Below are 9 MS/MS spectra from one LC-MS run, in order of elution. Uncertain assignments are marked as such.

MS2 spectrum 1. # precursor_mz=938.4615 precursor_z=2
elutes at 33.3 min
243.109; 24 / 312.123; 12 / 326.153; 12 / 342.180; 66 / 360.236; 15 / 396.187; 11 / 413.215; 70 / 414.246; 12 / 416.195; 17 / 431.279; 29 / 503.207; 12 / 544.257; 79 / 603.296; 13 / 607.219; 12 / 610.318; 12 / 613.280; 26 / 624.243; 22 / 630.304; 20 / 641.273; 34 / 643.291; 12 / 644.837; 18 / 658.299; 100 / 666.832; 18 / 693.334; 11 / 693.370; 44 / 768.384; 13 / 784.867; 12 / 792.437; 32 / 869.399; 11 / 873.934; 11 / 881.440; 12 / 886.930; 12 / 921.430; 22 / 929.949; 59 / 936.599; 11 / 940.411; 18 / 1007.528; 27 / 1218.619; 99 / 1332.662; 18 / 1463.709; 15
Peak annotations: b2 = 243.11 | b3 = 342.18 | y2 = 360.24 | b4-17 = 396.19 | b4 = 413.22 | y3-17 = 414.25 | int VAMN = 416.20 | b5 = 544.26 | a6 = 630.30 | b6-17 = 641.27 | b6 = 658.30 | y11(2+) = 666.83 | y5 = 693.37 | y6 = 792.44 | b8 = 869.40 | y15(2+) = 881.44 | precursor-17(2+) = 929.95 | y8 = 1007.53 | y10 = 1218.62 | y11 = 1332.66 | y12 = 1463.71
Proposed sequence: NQVAMNPNNTVFDAK[+57.0215]R [leaning]
Neutral mass: 1874.908 Da

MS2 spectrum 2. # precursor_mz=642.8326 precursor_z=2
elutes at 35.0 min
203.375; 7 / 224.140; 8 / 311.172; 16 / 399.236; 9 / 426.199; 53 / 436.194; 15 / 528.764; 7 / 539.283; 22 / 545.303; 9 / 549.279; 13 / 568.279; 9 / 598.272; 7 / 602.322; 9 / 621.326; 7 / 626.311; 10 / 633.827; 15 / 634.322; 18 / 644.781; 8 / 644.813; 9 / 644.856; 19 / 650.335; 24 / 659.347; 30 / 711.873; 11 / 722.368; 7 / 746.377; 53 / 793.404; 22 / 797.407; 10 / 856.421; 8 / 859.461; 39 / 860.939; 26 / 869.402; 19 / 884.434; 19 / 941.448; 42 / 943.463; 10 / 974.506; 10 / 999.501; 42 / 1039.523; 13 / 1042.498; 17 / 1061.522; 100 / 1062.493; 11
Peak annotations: no assignments
Proposed sequence: unidentified
Neutral mass: 1283.651 Da

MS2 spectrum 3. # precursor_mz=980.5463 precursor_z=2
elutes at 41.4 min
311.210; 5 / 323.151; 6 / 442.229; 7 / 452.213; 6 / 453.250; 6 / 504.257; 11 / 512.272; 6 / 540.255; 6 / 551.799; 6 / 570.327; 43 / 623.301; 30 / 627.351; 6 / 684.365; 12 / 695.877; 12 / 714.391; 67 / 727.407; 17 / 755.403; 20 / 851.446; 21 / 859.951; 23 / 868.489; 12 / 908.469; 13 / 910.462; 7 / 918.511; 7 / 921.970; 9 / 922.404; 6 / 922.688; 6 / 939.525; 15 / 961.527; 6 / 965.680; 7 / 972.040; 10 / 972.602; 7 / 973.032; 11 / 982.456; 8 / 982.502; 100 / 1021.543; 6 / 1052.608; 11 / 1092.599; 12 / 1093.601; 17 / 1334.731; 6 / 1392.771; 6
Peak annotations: int LNVN[+0.9840] = 442.23 | y6 = 504.26 | b5 = 570.33 | b6 = 627.35 | b7 = 684.37 | y16(2+) = 695.88 | y8 = 714.39 | a8 = 727.41 | b8 = 755.40 | y9 = 851.45 | y19(2+) = 859.95 | b9 = 868.49 | y10 = 908.47 | b10 = 939.53 | precursor-17(2+) = 972.04 | y11 = 1021.54 | b11 = 1052.61 | y12 = 1092.60
Proposed sequence: KLNVN[+0.9840]GGAIALGHPLGGSGAR [fairly confident] or KLN[+0.9840]VNGGAIALGHPLGGSGAR [doubtful]
Localization is not certain.
Calculated monoisotopic mass: 1959.0650 Da
Intensity explained: 54%
Cleavages seen: 11 of 20
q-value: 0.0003
Neutral mass: 1959.078 Da

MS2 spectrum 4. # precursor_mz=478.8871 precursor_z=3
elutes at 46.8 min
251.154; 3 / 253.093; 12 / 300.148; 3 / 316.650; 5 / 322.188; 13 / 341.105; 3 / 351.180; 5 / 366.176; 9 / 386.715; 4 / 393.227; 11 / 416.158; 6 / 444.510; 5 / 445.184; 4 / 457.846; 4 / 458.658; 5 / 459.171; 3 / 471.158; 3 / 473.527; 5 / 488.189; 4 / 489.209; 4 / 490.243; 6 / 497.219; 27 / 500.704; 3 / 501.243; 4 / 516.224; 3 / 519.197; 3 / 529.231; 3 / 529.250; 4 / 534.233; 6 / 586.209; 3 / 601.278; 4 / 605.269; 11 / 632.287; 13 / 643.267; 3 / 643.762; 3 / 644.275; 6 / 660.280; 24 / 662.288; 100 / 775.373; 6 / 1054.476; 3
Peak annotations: int HD = 253.09 | y2 = 322.19 | int LHD = 366.18 | y3 = 393.23 | int HDY = 416.16 | y4 = 490.24 | b4 = 497.22 | y5 = 605.27 | a5 = 632.29 | y6-18 = 644.28 | b5 = 660.28 | y6 = 662.29 | y7 = 775.37
Proposed sequence: MLHDYIGDD[-18.0106]AFR [fairly confident] or MLHDYIGD[-18.0106]DAFR [doubtful]
Localization is not certain.
Calculated monoisotopic mass: 1433.6398 Da
Intensity explained: 70%
Cleavages seen: 7 of 11
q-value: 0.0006
Neutral mass: 1433.639 Da

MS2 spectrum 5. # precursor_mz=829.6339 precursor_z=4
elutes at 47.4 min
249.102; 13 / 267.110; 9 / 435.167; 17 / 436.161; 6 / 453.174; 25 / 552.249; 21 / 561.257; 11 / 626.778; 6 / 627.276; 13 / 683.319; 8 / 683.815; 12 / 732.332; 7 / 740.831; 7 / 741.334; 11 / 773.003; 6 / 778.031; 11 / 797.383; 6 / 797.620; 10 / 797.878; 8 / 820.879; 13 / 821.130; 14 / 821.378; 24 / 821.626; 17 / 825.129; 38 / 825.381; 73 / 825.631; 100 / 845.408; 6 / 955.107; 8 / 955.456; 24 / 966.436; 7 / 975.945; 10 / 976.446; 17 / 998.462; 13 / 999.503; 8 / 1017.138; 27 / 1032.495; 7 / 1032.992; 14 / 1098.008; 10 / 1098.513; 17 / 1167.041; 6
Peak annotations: no assignments
Proposed sequence: unidentified
Neutral mass: 3314.506 Da

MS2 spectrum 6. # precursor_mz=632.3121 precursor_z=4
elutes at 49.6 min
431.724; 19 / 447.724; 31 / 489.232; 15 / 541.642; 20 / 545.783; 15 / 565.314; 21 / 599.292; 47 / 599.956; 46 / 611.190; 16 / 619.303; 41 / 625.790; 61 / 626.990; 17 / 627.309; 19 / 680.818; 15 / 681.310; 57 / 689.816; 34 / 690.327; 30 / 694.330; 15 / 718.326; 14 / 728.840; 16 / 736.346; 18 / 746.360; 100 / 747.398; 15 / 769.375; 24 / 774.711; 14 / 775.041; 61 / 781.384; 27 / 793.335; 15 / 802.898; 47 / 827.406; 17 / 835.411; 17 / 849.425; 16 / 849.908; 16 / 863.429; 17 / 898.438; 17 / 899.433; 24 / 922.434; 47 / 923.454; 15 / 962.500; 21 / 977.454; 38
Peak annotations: y7(2+) = 431.72 | y8(2+) = 489.23 | y5 = 619.30 | y10(2+) = 625.79 | y11-18(2+) = 680.82 | y11-17(2+) = 681.31 | y11(2+) = 689.82 | b6 = 694.33 | y12(2+) = 746.36 | y6 = 747.40 | y13(2+) = 802.90 | b8 = 922.43 | y8 = 977.45
Proposed sequence: SVQAH[+57.0215]NDLILQC[+57.0215]LDDKDESIR [doubtful] or [+57.0215]-SVQAHNDLILQC[+57.0215]LDDKDESIR [doubtful]
Localization is not certain.
Neutral mass: 2525.219 Da

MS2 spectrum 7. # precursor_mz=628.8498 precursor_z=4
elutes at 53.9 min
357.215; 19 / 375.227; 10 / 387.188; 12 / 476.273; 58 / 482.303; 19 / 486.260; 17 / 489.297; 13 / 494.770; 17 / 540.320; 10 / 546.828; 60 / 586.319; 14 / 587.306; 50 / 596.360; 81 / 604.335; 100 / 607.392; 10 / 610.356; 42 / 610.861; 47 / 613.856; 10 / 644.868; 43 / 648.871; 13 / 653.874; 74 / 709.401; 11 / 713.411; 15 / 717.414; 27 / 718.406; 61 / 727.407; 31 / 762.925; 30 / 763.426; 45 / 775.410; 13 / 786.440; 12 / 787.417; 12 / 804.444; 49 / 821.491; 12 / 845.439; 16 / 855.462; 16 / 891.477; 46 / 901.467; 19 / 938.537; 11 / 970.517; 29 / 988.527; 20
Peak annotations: y3-18 = 357.22 | y3 = 375.23 | b4 = 387.19 | y4 = 476.27 | b5 = 486.26 | y9(2+) = 494.77 | y5-18 = 586.32 | y5-17 = 587.31 | y5 = 604.34 | y20(3+) = 709.40 | y14-18(2+) = 713.41 | y6 = 717.41 | b14-18(2+) = 718.41 | b14(2+) = 727.41 | b15(2+) = 762.93 | b15(2+) M+1 = 763.43 | y7-18 = 786.44 | y7-17 = 787.42 | y7 = 804.44 | y8 = 891.48 | b9 = 938.54 | y9-18 = 970.52 | y9 = 988.53
Proposed sequence: VETGVLKPNMVVSVAPSSLQTEVK [tentative]
Neutral mass: 2511.370 Da

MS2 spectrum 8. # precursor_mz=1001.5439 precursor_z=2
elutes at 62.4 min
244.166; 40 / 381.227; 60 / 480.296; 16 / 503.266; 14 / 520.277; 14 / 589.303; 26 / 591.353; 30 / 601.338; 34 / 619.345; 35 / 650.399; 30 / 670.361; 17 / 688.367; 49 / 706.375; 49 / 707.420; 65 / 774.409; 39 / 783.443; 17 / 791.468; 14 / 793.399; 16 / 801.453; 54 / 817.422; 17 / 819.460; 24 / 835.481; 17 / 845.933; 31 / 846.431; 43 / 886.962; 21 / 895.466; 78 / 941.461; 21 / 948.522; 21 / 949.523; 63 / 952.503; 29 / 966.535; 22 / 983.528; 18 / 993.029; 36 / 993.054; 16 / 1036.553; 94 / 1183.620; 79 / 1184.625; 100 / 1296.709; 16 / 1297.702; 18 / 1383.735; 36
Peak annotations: y2 = 244.17 | y3 = 381.23 | y4 = 480.30 | a6 = 591.35 | b6-18 = 601.34 | b6 = 619.35 | y6 = 650.40 | b7-18 = 688.37 | b7 = 706.38 | y7 = 707.42 | a8 = 791.47 | b8-18 = 801.45 | y15(2+) = 817.42 | b8 = 819.46 | y8 = 835.48 | y16(2+) = 845.93 | y16(2+) M+1 = 846.43 | y17-17(2+) = 886.96 | y17(2+) = 895.47 | b9-18 = 948.52 | y9 = 949.52 | b9 = 966.54 | precursor-17(2+) = 993.03 | y10 = 1036.55 | y11 = 1183.62 | y11 M+1 = 1184.63 | y12 = 1296.71 | y12 M+1 = 1297.70 | y13 = 1383.74
Proposed sequence: VLVGSYSIFSNQGGLVHPK [leaning]
Neutral mass: 2001.073 Da

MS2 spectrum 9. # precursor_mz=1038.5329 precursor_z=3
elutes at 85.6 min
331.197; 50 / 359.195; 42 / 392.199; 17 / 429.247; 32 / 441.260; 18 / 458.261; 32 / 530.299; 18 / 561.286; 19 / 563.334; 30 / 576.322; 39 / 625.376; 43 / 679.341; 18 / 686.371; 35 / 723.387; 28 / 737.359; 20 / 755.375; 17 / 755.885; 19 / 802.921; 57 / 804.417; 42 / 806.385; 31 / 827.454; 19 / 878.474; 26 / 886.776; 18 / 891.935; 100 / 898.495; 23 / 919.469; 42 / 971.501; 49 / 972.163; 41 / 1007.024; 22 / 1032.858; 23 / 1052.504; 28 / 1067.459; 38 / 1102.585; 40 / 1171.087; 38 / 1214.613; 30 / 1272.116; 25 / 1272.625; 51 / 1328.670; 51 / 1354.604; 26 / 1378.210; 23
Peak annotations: a4 = 331.20 | b4 = 359.20 | b5 = 458.26 | y5 = 625.38 | b7 = 686.37 | b16(2+) = 755.38 | y14(2+) = 802.92 | y7 = 827.45 | y8 = 898.50 | y18(2+) = 1007.02 | precursor-17(3+) = 1032.86 | y10 = 1102.59 | y22(2+) = 1171.09 | y23(2+) = 1214.61 | y24(2+) = 1272.12 | y24(2+) M+1 = 1272.63 | y25(2+) = 1328.67 | y26(2+) = 1378.21
Proposed sequence: TTGVVLDSGDGVTHAVPIYEGFAMAHSILR [tentative]
Neutral mass: 3112.577 Da

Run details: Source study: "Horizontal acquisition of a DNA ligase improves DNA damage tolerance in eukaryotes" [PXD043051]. Organism of origin: Adineta vaga. The sample: material: whole animal soluble protein extract. The proteins were cleaved with trypsin. The experiment used timsTOF Pro as its mass spectrometer.